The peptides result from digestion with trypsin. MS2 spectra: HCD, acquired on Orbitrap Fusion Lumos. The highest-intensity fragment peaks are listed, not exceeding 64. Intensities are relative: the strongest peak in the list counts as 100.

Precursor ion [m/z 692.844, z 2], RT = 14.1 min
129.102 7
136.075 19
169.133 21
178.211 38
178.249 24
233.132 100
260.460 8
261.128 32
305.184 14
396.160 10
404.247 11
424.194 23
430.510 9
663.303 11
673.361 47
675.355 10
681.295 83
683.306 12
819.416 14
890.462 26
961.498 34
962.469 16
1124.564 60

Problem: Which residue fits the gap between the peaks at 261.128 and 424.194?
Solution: A gap of 163.066 fits tyrosine (Y), residue mass 163.063.

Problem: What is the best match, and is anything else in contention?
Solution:
- M(+15.99)IYAASQEAVASK	99%

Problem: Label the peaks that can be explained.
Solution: 305.184 y3+; 404.247 y4+; 819.416 y8+; 890.462 y9+; 961.498 y10+; 1124.564 y11+; 261.128 b2+; 424.194 b3+; 129.102 y1-H2O+; 233.132 a2+; 136.075 Imm-Y

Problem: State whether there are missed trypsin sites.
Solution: Missed sites: 0.

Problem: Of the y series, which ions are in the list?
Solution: y3, y4, y8, y9, y10 and y11.